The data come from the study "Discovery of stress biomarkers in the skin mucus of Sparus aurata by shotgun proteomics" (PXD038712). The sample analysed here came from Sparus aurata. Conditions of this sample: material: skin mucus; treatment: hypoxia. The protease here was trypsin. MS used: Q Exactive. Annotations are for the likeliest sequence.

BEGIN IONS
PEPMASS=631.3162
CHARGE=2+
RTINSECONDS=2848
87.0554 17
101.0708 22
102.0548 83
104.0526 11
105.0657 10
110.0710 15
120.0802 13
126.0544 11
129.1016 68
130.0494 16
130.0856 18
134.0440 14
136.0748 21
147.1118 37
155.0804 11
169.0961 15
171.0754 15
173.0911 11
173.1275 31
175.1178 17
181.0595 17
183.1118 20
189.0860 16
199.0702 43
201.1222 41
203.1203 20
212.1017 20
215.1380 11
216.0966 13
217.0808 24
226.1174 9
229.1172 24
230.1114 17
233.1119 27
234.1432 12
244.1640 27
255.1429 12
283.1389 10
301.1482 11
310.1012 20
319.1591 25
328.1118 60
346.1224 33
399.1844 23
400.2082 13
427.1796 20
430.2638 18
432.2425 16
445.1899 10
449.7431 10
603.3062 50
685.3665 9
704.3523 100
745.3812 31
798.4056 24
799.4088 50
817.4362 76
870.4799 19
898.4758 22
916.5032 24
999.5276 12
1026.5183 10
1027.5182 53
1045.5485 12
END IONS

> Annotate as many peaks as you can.
y1 at 147.1118 | y3 at 319.1591 | y4 at 432.2425 | y6 at 603.3062 | y7 at 704.3523 | y8 at 817.4362 | y9 at 916.5032 | y10 at 1045.5485 | b2 at 217.0808 | b3 at 346.1224 | b4 at 445.1899 | y1-H2O at 129.1016 | y1-NH3 at 130.0856 | y3-H2O at 301.1482 | b2-H2O at 199.0702 | b3-H2O at 328.1118 | b4-H2O at 427.1796 | a1 at 102.0548 | a2 at 189.0860 | internal EV-CO at 201.1222 | internal LT at 215.1380 | internal EV at 229.1172 | imm N at 87.0554

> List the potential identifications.
ESEVLTGNLGDK
Certainty: high

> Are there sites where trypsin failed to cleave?
No, none.